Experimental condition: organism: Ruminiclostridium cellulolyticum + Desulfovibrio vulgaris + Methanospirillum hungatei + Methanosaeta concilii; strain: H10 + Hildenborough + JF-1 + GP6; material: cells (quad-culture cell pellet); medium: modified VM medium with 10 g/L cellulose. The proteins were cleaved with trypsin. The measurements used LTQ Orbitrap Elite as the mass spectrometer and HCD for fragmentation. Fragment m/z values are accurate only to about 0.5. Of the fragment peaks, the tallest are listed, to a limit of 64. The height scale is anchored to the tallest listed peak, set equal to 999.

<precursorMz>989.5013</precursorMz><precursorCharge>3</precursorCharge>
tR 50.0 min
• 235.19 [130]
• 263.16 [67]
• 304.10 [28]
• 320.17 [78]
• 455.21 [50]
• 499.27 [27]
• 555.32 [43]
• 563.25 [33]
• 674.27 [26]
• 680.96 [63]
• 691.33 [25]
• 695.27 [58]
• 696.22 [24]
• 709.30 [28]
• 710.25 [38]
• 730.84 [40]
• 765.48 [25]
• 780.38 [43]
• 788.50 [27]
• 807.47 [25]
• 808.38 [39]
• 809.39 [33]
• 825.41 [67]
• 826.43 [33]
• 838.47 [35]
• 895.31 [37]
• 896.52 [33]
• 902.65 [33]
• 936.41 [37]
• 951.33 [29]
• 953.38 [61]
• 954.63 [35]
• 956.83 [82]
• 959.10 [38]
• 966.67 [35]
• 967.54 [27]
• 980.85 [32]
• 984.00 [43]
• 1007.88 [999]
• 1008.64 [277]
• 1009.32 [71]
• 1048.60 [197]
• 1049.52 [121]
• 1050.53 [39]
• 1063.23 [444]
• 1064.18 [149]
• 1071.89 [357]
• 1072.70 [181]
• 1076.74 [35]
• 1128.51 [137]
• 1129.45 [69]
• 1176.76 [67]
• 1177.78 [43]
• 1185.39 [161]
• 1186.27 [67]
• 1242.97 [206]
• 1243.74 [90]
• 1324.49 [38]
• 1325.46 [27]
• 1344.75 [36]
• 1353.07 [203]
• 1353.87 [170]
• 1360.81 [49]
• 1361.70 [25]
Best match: VYGYDNIQPQTLDVALKPLQYNEER
Probability: 99%
Alternative assignments: n/a
PTMs: none
Calculated monoisotopic mass: 2965.4822 Da
Precursor mass error: -0.0 ppm
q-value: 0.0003
Protein match: Phenylalanine--tRNA ligase beta subunit (pheT, B8I1X1)
Order not fixed by the main ion series: Q10-V14, A15-K17, P18-L19, Y21-E23, E24-R25
Peak annotations:
235.19,a2
263.16,b2
304.10,y2
320.17,b3
455.21,a4
680.96,y11++
695.27,b6-NH3
696.22,b6-NH3 isotope
710.25,y5
807.47,b7-H2O
808.38,b7-NH3
825.41,b7
826.43,b7 isotope
838.47,y6
936.41,b8-NH3
953.38,b8
956.83,y24+++
959.10,y16++
1007.88,y17++
1048.60,y8
1049.52,y8 isotope
1071.89,y18++
1128.51,y19++
1185.39,y20++
1242.97,y21++
1353.07,y23++
1360.81,y11
1361.70,y11 isotope